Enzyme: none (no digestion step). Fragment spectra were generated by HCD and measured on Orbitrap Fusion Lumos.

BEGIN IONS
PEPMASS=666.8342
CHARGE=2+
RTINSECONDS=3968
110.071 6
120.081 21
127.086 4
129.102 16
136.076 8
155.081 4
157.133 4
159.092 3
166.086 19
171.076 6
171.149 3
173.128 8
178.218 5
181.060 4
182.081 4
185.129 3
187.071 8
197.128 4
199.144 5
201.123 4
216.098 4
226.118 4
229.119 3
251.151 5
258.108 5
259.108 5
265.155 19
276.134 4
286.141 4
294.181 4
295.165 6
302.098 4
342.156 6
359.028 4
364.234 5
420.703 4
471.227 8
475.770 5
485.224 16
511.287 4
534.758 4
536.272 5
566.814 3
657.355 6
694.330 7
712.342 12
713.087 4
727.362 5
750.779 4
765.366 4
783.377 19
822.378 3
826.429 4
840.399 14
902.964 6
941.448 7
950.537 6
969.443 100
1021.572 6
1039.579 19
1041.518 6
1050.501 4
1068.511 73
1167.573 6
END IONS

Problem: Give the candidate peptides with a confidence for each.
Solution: FGHPSSVAGEVVF
How sure: 99%

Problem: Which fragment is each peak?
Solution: y1 = 166.086; y2 = 265.155; b3 = 342.156; b7 = 712.342; b8 = 783.377; b9 = 840.399; b9²⁺ = 420.703; b10 = 969.443; b10²⁺ = 485.224; b11 = 1068.511; b11²⁺ = 534.758; b12 = 1167.573; b7-H2O = 694.330; b8-H2O = 765.366; b11-H2O = 1050.501; a10 = 941.448; internal-VV-CO = 171.149; internal-GE = 187.071; internal-VV = 199.144; internal-EV-CO = 201.123; internal-EV = 229.119; internal-AGE = 258.108; internal-GEV = 286.141; imm. H = 110.071; imm. F = 120.081

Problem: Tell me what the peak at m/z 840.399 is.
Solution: That's b9 at m/z 840.399, in other words the first 9 residues (FGHPSSVAG), charge 1+.

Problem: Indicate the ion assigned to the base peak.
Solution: The ion at m/z 969.443 is b10, corresponding to the first 10 residues (FGHPSSVAGE), charge 1+.

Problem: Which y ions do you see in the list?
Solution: y1 and y2.

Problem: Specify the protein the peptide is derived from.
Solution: Carbamoyl-phosphate synthase [ammonia], mitochondrial (CPS1, P31327), residues 61 to 73.